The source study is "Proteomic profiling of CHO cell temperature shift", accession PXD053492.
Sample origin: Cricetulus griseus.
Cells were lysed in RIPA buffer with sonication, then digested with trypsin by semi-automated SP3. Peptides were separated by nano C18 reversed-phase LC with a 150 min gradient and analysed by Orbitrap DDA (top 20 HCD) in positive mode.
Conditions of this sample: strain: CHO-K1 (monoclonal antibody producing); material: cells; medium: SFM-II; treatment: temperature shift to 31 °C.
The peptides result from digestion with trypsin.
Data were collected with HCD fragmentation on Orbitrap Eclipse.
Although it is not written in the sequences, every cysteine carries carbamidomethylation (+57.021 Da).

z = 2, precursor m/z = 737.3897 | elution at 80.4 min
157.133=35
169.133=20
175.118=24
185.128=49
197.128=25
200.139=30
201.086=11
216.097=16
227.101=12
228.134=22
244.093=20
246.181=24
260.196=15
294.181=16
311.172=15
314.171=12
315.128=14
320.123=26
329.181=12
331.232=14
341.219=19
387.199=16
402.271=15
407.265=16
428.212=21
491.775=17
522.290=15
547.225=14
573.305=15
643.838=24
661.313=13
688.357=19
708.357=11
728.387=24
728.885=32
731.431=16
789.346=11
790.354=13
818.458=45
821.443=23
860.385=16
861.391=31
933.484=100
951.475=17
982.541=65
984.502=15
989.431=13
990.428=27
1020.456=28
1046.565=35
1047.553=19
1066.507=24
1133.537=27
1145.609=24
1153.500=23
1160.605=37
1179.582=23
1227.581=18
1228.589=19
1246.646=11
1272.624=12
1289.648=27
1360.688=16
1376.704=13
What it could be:
- IAENLDSSELAALK (confidence 99%)
Elemental formula: C63H108N16O24 | Calculated mass: 1472.7722 Da | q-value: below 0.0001 | Stretches of unproven order: S8-L10, L13-K14
Identified fragments:
a2+ 157.133
b2+ 185.128
y2+ 260.196
b3+ 314.171
internal-AEN 315.128
y3+ 331.232
y4+ 402.271
b4+ 428.212
prec-H2O++ 728.387
prec-H2O++ isotope 728.885
y7+ 731.431
y8+ 818.458
y9+ 933.484
y10+ 1046.565
y11+ 1160.605
y12-NH3+ 1272.624
y12+ 1289.648
y13+ 1360.688
Likely interfering peptide: DGFYEAELCPDR/2 at m/z 736.31, with y1+ 175.118, b3+ 320.123, y3+ 387.199, y4+ 547.225, y7+ 860.385, y8+ 989.431